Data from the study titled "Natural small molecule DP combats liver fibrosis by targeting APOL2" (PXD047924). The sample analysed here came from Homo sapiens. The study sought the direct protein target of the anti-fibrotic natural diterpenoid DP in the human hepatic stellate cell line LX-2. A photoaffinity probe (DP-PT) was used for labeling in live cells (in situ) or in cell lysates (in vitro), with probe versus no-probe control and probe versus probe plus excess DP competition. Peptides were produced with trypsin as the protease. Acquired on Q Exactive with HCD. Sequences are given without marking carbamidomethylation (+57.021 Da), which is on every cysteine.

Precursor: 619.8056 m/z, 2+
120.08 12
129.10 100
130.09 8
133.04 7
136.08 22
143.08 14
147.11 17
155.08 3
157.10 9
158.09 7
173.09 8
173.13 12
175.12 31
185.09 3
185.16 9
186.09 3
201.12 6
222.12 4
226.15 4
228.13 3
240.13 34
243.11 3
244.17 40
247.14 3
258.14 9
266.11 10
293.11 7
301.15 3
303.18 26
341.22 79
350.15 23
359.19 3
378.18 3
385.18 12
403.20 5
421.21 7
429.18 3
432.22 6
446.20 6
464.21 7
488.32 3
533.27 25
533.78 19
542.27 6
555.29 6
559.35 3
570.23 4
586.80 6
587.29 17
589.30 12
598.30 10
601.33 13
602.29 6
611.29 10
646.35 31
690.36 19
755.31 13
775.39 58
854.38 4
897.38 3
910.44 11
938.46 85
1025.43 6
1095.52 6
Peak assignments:
175.12  y1
303.18  y2
432.22  y3
533.27  y4
646.35  y5
775.39  y6
938.46  y7
533.78  y8(2+)
301.15  b2
464.21  b3
158.09  y1-17
446.20  b3-18
611.29  prec-17(2+)
403.20  int(KYE-18)
421.21  int(KYE)
136.08  immonium Y
Proposed peptide: (+43.01)-EKYEITEQR
Est. probability: 80%
Other contenders: -
Measured neutral mass: 1237.597 Da